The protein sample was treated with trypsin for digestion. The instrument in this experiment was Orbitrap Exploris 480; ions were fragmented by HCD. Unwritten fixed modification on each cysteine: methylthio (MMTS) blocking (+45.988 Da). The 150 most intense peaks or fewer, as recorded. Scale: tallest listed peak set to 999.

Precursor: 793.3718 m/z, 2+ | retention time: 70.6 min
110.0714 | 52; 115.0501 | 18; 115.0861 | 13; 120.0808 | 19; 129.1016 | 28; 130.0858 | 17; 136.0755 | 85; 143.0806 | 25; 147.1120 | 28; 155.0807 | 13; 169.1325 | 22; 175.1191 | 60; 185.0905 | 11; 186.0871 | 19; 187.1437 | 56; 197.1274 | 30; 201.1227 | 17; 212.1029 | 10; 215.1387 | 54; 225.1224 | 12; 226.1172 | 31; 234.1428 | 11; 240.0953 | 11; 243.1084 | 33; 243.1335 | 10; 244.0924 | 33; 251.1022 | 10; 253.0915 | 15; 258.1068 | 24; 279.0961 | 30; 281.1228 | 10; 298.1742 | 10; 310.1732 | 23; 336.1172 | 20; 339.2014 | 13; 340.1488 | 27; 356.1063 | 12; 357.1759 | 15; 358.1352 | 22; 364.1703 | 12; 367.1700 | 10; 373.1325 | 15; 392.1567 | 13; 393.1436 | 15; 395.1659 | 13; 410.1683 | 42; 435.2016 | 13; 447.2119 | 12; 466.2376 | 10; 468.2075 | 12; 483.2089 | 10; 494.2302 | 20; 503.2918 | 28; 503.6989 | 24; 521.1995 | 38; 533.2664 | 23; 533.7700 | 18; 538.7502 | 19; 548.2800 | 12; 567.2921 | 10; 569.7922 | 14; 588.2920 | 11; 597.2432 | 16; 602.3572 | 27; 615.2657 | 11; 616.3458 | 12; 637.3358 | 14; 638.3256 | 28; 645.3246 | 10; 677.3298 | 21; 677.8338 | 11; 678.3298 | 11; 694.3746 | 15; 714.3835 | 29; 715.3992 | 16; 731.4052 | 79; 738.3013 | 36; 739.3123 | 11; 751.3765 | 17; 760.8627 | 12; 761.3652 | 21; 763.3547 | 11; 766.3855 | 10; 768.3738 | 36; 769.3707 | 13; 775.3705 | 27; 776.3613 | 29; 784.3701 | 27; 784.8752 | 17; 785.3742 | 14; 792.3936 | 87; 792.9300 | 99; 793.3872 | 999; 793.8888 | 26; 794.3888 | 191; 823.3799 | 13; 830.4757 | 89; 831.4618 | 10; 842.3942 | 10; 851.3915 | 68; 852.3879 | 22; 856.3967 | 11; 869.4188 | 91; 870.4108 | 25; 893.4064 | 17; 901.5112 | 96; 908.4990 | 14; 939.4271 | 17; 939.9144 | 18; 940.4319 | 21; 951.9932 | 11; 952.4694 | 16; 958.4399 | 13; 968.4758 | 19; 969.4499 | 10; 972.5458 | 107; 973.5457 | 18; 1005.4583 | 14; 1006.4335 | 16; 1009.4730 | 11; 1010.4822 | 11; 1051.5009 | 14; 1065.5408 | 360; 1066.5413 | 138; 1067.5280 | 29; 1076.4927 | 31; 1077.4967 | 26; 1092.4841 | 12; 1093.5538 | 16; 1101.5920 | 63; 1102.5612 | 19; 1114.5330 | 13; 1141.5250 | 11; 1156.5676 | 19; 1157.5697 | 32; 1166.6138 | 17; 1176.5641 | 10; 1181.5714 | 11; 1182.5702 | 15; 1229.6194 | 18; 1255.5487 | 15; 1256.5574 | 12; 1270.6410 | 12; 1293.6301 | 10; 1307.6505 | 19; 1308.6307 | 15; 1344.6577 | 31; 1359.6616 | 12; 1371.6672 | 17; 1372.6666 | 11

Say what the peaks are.
175.1191: y(1), 435.2016: y(3), 548.2800: y(4), 768.3738: y(6), 869.4188: y(7), 968.4758: y(8), 1065.5408: y(9), 533.2664: y(9)²⁺, 1307.6505: y(12), 279.0961: b(2), 336.1172: b(3), 393.1436: b(4), 521.1995: b(5), 851.3915: y(7)-H2O, 1176.5641: y(10)-NH3, 588.2920: y(10)-H2O²⁺, 645.3246: y(12)-H2O²⁺, 251.1022: a(2), 784.3701: precursor-H2O²⁺, 243.1084: internal GGQ, 298.1742: internal PVT, 358.1352: internal DGGQ, 136.0755: imm Y, 533.7700: y(9)²⁺ iso1, 769.3707: y(6) iso1, 784.8752: precursor-H2O²⁺ iso1, 785.3742: precursor-H2O²⁺ iso2, 852.3879: y(7)-H2O iso1, 1066.5413: y(9) iso1

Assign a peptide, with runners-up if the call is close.
YDGGQPVTGYLMER (secure)

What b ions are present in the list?
b2, b3, b4 and b5.

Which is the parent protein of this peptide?
Myosin-binding protein C, fast-type (Mybpc2, A6JAQ4), residues 676 to 689.

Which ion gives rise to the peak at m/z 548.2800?
The signal at m/z 548.2800 corresponds to y(4), namely the last 4 residues (LMER), charge 1+.

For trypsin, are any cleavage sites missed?
The peptide contains none.